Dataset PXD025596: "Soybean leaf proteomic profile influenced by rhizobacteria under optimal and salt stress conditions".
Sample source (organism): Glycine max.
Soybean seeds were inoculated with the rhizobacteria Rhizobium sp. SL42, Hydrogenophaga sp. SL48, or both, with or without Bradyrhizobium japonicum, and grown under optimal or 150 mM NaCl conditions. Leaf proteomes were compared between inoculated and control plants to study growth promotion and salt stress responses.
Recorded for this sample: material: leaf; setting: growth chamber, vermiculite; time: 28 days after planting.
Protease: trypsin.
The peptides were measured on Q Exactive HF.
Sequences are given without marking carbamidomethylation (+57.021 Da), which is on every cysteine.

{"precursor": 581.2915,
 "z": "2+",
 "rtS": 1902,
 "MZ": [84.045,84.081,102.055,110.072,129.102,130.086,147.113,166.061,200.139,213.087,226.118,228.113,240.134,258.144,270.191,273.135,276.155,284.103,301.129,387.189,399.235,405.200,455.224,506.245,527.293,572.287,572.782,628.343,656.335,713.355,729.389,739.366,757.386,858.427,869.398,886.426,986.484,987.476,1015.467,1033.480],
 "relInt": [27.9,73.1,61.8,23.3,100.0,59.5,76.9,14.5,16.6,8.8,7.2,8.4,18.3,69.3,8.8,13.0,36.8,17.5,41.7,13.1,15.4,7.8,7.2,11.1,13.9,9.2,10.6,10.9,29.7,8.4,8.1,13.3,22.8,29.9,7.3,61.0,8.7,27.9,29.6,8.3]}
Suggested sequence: RLEQETEEK
ID confidence: secure
Competing matches: none
Formula: C47H80N14O20 | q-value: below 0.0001 | Measured neutral mass: 1160.568 Da
Peak identities: 147.11: y1, 276.16: y2, 405.20: y3, 506.25: y4, 270.19: b2, 399.24: b3, 527.29: b4, 656.34: b5, 757.39: b6, 886.43: b7, 1015.47: b8, 129.10: y1-H2O, 130.09: y1-NH3, 258.14: y2-H2O, 387.19: y3-H2O, 739.37: b6-H2O, 869.40: b7-NH3, 628.34: a5, 729.39: a6, 858.43: a7, 987.48: a8, 572.29: precursor-H2O²⁺, 572.78: precursor-NH3²⁺, 84.05: imm(E-H2O), 84.08: imm(K-NH3), 102.06: imm(E)